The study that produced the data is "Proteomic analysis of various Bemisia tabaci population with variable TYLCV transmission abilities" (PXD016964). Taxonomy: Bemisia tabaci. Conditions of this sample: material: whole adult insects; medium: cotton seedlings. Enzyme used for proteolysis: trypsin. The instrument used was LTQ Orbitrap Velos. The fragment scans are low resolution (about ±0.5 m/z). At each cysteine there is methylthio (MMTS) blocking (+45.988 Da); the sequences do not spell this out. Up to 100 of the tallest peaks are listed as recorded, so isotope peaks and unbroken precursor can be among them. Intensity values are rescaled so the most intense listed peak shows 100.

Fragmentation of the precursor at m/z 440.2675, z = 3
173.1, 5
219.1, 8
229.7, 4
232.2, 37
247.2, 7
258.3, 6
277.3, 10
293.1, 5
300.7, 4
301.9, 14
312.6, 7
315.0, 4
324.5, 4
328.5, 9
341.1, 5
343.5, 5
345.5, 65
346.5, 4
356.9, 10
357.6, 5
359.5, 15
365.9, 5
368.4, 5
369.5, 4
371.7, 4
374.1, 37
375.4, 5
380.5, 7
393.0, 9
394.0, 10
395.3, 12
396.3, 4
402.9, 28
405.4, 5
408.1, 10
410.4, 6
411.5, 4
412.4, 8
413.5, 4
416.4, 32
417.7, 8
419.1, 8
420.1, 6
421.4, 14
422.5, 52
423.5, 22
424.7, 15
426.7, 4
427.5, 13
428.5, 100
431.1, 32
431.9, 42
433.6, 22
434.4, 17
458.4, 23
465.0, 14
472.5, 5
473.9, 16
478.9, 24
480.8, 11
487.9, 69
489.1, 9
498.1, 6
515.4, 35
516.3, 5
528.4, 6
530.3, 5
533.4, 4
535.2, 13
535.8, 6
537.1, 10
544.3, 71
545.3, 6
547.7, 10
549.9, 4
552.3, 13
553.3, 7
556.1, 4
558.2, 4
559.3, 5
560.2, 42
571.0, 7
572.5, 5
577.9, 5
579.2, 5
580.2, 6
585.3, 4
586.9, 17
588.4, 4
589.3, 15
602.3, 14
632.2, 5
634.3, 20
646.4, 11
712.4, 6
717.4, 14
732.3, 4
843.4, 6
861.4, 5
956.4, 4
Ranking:
* KVFLTGASGLLGR - confident, 99%
Calculated monoisotopic mass: 1317.7769 Da
Precursor error: +2.9 ppm
Explained intensity: 41%
Order taken from the database: K1-L4, G12-R13
Ions assigned: 232.2 is y2 | 301.9 is y6^2 | 345.5 is y3 | 359.5 is b7^2 | 365.9 is y8^2 | 402.9 is b8^2 | 416.4 is y9^2 | 422.5 is b9-H2O^2 | 431.1 is b9^2 | 458.4 is y4 | 478.9 is b10-H2O^2 | 487.9 is b10^2 | 515.4 is y5 | 516.3 is y5 M+1 | 544.3 is b11^2 | 589.3 is b5 | 602.3 is y6 | 646.4 is b6 | 717.4 is b7 | 861.4 is b9